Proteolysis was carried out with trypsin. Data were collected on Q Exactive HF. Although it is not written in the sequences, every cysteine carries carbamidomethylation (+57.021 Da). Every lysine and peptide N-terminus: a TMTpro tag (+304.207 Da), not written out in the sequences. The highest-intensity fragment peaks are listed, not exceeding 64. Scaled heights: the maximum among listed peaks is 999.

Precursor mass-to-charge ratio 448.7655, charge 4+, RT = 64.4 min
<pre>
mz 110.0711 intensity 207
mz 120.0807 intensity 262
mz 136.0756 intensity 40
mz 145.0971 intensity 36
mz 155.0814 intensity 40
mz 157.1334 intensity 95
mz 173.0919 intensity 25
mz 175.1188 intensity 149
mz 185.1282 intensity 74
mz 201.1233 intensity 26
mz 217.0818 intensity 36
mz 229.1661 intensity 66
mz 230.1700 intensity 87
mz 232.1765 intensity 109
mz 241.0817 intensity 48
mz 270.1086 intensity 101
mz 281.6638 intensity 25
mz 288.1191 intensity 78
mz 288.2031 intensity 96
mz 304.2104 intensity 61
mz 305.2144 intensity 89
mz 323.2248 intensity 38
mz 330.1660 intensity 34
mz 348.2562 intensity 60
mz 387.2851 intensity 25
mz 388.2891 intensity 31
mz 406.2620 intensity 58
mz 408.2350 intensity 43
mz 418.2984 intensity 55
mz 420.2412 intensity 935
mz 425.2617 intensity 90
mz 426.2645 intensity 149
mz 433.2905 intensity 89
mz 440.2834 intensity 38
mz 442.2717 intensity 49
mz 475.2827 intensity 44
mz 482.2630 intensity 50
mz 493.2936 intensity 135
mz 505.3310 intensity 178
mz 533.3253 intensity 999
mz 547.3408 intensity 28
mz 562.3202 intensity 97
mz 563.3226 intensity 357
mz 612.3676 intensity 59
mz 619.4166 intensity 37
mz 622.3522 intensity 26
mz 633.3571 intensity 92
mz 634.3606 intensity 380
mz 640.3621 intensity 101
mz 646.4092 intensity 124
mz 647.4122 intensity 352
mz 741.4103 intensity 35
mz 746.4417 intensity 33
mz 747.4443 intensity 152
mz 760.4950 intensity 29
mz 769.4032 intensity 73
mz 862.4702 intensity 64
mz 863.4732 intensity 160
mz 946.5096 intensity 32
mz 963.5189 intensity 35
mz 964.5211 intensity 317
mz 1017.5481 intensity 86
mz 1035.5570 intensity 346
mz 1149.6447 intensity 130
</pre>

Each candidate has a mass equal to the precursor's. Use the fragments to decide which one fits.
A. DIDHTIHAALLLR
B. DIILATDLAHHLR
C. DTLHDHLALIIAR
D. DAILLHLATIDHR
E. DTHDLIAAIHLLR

Option B. The b and y ions that match come to 4 for A, 10 for B, 3 for C, 2 for D and 3 for E.

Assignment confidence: confident
Peak labels: 175.1188 [y(1)] | 288.2031 [y(2)] | 425.2617 [y(3)] | 562.3202 [y(4)] | 281.6638 [y(4)++] | 633.3571 [y(5)] | 746.4417 [y(6)] | 420.2412 [b(1)] | 533.3253 [b(2)] | 646.4092 [b(3)] | 408.2350 [y(3)-NH3] | 505.3310 [a(2)] | 270.1086 [internal ATD-H2O] | 288.1191 [internal ATD] | 330.1660 [internal TDL] | 110.0711 [immonium H] | 305.2144 [cleaved tag]